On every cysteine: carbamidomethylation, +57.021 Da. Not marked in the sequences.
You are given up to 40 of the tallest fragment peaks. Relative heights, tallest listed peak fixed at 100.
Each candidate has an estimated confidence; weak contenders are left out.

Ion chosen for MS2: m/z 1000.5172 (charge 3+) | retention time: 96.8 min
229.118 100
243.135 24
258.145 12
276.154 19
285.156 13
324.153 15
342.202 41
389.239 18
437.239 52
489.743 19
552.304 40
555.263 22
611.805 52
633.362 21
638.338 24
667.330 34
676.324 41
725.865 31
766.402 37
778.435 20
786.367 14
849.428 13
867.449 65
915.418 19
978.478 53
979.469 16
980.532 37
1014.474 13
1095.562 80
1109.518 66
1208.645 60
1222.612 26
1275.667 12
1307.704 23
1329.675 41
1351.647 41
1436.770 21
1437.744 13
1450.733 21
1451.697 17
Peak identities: y2 +EK at 276.154, y3 +I at 389.239, y4 +Y at 552.304, y5 +D at 667.330, y6 +V at 766.402, y7 +T at 867.449, y8 +L at 980.532, y9 +D at 1095.562, y10 +I at 1208.645, y11 +V at 1307.704, y12 +E at 1436.770, y23++ at 1329.675, b2 +DL at 229.118, b3 +I at 342.202, b7 at 778.435, b13 at 1450.733, y2-H2O at 258.145, y7-H2O at 849.428, internal-EI at 243.135, internal-PPE at 324.153, internal-IPPE at 437.239, internal-PPEIPV at 633.362
Rank 1: DLIPPEIPVSEEMIEVIDLTVDYIEK
Est. probability: 99%
Mods: none | Precursor error: -1.7 ppm | Matched intensity: 62% | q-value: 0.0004 | Protein match: Apolipophorin (PSYICH_LOCUS3168, A0A9P0CET2) | Protein positions: 2683-2708 | Neutral mass: 2998.530 Da

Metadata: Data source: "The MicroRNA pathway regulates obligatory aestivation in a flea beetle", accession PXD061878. The specimen is from Psylliodes chrysocephalus. Sample conditions: material: whole body, adult females (pool of 4). Proteins were digested with trypsin. Setup: Q Exactive, HCD.